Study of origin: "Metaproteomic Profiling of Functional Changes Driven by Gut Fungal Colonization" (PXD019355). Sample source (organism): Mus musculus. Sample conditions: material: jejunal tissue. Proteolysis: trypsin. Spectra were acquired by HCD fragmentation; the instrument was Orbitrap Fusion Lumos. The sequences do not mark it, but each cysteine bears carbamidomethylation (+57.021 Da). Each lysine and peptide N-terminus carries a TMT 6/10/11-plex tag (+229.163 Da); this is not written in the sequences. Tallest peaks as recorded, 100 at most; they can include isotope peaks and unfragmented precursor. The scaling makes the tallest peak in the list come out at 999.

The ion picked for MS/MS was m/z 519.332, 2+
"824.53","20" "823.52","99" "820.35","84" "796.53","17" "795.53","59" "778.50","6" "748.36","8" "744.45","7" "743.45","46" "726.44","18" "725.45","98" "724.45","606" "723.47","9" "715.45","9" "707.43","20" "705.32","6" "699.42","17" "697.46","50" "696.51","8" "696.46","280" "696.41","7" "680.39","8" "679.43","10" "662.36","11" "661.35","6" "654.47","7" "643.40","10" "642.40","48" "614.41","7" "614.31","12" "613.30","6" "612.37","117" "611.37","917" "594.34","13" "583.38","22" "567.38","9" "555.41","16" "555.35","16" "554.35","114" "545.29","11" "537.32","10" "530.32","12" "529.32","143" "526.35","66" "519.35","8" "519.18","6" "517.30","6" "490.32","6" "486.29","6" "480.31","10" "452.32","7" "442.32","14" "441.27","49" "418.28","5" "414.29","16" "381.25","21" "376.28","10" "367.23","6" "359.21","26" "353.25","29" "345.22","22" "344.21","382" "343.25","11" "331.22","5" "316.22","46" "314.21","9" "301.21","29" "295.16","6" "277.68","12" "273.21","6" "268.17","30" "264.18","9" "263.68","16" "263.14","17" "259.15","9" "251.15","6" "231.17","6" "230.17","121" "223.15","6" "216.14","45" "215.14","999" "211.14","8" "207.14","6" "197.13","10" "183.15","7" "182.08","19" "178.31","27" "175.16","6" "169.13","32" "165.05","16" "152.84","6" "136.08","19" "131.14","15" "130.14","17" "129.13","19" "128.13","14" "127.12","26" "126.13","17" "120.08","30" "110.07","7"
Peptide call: NPLGLVPV
Chance of being right: 99%
Chemical formula: C46[13C]4H85N10[15N]O12
Backbone bonds with an ion: 6 of 7
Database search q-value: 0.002
Protein: Glutathione S-transferase omega-1 (Gsto1, O09131)
Protein positions: 67-74
Protein's organism: Mus musculus
Termini: one end was not made by the enzyme
Peak annotations: 215.14 -> y2, 314.21 -> y3, 344.21 -> b1, 441.27 -> b2, 554.35 -> b3, 611.37 -> b4, 724.45 -> b5, 823.52 -> b6, 197.13 -> y2-H2O, 537.32 -> b3-NH3, 594.34 -> b4-NH3, 707.43 -> b5-NH3, 316.22 -> a1, 526.35 -> a3, 583.38 -> a4, 696.46 -> a5, 795.53 -> a6, 183.15 -> internal PL-CO, 211.14 -> internal PL, 268.17 -> internal PLG, 381.25 -> internal PLGL, 230.17 -> cleaved tag, 126.13 -> tag reporter, 127.12 -> tag reporter, 128.13 -> tag reporter, 129.13 -> tag reporter, 130.14 -> tag reporter, 131.14 -> tag reporter, 216.14 -> y2 M+1, 231.17 -> cleaved tag M+1, 345.22 -> b1 M+1, 555.35 -> b3 M+1, 612.37 -> b4 M+1, 697.46 -> a5 M+1, 725.45 -> b5 M+1, 796.53 -> a6 M+1, 824.53 -> b6 M+1